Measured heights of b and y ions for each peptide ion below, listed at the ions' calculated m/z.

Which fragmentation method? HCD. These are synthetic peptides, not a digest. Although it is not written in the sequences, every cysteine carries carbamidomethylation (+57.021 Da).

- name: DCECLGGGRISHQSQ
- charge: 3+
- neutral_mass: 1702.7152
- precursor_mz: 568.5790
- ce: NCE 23
peak_mz  Abund [%]  ion
147.08  30  y(1)
234.11  12  y(2)
276.06  35  b(2)
362.17  2  y(3)
405.11  10  b(3)
456.74  2  y(8)++
485.25  5  y(9)++
499.23  1  y(4)
513.76  39  y(10)++
565.14  5  b(4)
570.30  24  y(11)++
650.31  53  y(12)++
671.78  3  b(12)++
678.22  3  b(5)
714.84  100  y(13)++
735.81  4  b(13)++
779.33  5  b(14)++

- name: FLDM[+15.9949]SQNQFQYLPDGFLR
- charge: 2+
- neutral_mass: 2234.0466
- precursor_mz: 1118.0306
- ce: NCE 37
peak_mz  Abund [%]  ion
175.12  22  y(1)
261.16  8  b(2)
288.20  6  y(2)
376.19  16  b(3)
435.27  3  y(3)
492.29  100  y(4)
523.22  4  b(4)
607.32  5  y(5)
610.25  2  b(5)
704.37  92  y(6)
738.31  2  b(6)
817.46  23  y(7)
852.36  2  b(7)
980.52  20  y(8)
1108.58  14  y(9)
1255.65  16  y(10)
1383.71  6  y(11)
1497.75  8  y(12)
1625.81  2  y(13)
1712.84  2  y(14)

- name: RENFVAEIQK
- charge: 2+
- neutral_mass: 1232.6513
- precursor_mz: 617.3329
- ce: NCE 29
peak_mz  Abund [%]  ion
147.11  19  y(1)
275.17  14  y(2)
286.15  2  b(2)
323.67  5  b(5)++
359.19  6  b(6)++
388.26  10  y(3)
400.19  1  b(3)
423.71  4  b(7)++
480.25  1  b(8)++
517.30  3  y(4)
547.26  8  b(4)
588.34  4  y(5)
646.33  17  b(5)
687.40  1  y(6)
717.37  25  b(6)
834.47  1  y(7)
846.41  100  b(7)
948.51  1  y(8)
959.49  41  b(8)
1077.56  1  y(9)
1087.55  23  b(9)

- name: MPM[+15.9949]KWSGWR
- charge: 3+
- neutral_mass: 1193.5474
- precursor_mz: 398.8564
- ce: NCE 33
peak_mz  Abund [%]  ion
175.12  72  y(1)
253.13  4  y(4)++
361.20  9  y(2)
410.22  25  y(6)++
418.22  40  y(3)
483.73  10  y(7)++
505.25  92  y(4)
532.26  22  y(8)++
691.33  100  y(5)
819.43  70  y(6)
966.46  6  y(7)

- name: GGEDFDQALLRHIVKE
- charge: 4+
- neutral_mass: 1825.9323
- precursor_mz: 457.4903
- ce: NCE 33
peak_mz  Abund [%]  ion
115.05  47  b(2)
148.06  18  y(1)
244.09  34  b(3)
244.66  1  y(4)++
261.16  1  y(6)+++
276.16  100  y(2)
298.86  1  y(7)+++
313.19  4  y(5)++
336.55  4  y(8)+++
359.12  15  b(4)
360.23  5  y(9)+++
375.22  26  y(3)
391.24  9  y(6)++
402.92  2  y(10)+++
441.26  10  y(11)+++
447.78  30  y(7)++
488.31  5  y(4)
490.28  12  y(12)+++
504.32  38  y(8)++
506.19  9  b(5)
528.62  5  y(13)+++
539.84  50  y(9)++
603.87  24  y(10)++
621.22  4  b(6)
625.37  5  y(5)
661.38  55  y(11)++
734.92  8  y(12)++
749.27  1  b(7)
781.47  5  y(6)
792.43  4  y(13)++
894.55  6  y(7)
1007.64  4  y(8)
1078.67  4  y(9)

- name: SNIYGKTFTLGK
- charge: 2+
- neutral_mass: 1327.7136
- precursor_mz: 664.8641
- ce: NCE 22
peak_mz  Abund [%]  ion
147.11  10  y(1)
202.08  81  b(2)
204.13  36  y(2)
315.17  75  b(3)
317.22  13  y(3)
418.27  10  y(4)
478.23  14  b(4)
507.78  26  y(9)++
535.25  6  b(5)
564.33  52  y(10)++
565.33  9  y(5)
621.35  10  y(11)++
663.35  5  b(6)
666.38  29  y(6)
764.39  5  b(7)
794.48  11  y(7)
851.50  72  y(8)
911.46  4  b(8)
1012.51  8  b(9)
1014.56  100  y(9)
1125.59  13  b(10)
1127.65  12  y(10)
1182.62  7  b(11)

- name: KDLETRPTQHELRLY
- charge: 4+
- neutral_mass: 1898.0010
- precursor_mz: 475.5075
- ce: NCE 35
peak_mz  Abund [%]  ion
182.08  33  y(1)
244.13  5  b(2)
295.17  4  y(2)
347.20  3  y(5)++
357.21  3  b(3)
372.21  2  b(6)++
386.21  2  y(9)+++
402.88  4  b(10)+++
415.73  43  y(6)++
438.24  1  y(10)+++
445.89  4  b(11)+++
451.27  11  y(3)
471.26  100  b(8)++
471.92  44  y(11)+++
486.26  5  b(4)
514.94  8  y(12)+++
530.28  4  y(8)++
535.29  20  b(9)++
552.63  31  y(13)+++
564.35  75  y(4)
578.81  12  y(9)++
587.30  2  b(5)
590.98  72  y(14)+++
603.81  9  b(10)++
656.86  6  y(10)++
693.39  75  y(5)
707.38  39  y(11)++
743.40  2  b(6)
771.90  67  y(12)++
828.45  2  y(13)++
830.45  22  y(6)
958.51  2  y(7)
1069.56  1  b(9)
1156.61  2  y(9)

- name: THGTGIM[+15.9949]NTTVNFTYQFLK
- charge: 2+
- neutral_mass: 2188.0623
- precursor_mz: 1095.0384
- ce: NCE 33
peak_mz  Abund [%]  ion
147.11  23  y(1)
239.11  100  b(2)
260.20  29  y(2)
296.14  23  b(3)
397.18  22  b(4)
407.27  30  y(3)
454.20  11  b(5)
535.32  10  y(4)
567.29  32  b(6)
695.82  8  b(13)++
698.39  13  y(5)
799.43  24  y(6)
946.50  13  y(7)
1044.51  11  y(18)++
1060.55  37  y(8)
1129.53  20  b(11)
1243.57  9  b(12)
1260.66  24  y(10)
1361.71  7  y(11)
1622.79  9  y(13)

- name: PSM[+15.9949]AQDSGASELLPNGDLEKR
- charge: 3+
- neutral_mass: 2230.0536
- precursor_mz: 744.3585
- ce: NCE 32
peak_mz  Abund [%]  ion
175.12  7  y(1)
185.09  2  b(2)
273.17  1  y(4)++
303.21  10  y(2)
332.13  3  b(3)
359.20  1  y(6)++
403.16  4  b(4)
416.22  3  y(7)++
432.26  1  y(3)
464.75  43  y(8)++
521.29  6  y(9)++
531.22  9  b(5)
545.34  8  y(4)
577.83  1  y(10)++
646.25  6  b(6)
685.87  1  y(12)++
717.39  8  y(6)
733.28  2  b(7)
749.90  1  y(14)++
790.30  5  b(8)
793.41  1  y(15)++
831.43  9  y(7)
850.93  1  y(16)++
861.34  8  b(9)
914.96  1  y(17)++
928.48  100  y(8)
948.37  3  b(10)
950.47  1  y(18)++
1023.99  1  y(19)++
1041.57  9  y(9)
1067.51  1  y(20)++
1077.42  15  b(11)
1154.65  3  y(10)
1190.50  7  b(12)
1283.70  1  y(11)
1303.58  1  b(13)
1370.73  1  y(12)
1498.79  1  y(14)

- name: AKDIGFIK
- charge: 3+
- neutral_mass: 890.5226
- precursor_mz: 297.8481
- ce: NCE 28
peak_mz  Abund [%]  ion
147.11  100  y(1)
158.09  5  b(3)++
200.14  32  b(2)
204.14  11  y(3)++
260.20  79  y(2)
315.17  40  b(3)
407.27  24  y(3)
428.25  6  b(4)
464.29  44  y(4)
485.27  7  b(5)
577.37  3  y(5)
692.40  6  y(6)

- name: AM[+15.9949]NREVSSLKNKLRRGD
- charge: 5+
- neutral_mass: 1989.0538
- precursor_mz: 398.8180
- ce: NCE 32
peak_mz  Abund [%]  ion
134.04  10  y(1)
308.68  3  y(5)++
367.23  5  y(9)+++
372.73  13  y(6)++
396.24  11  y(10)+++
425.25  18  y(11)+++
429.75  68  y(7)++
493.80  100  y(8)++
550.34  46  y(9)++
553.32  6  y(14)+++
591.33  7  y(15)+++
593.85  61  y(10)++
637.37  57  y(11)++
686.90  6  y(12)++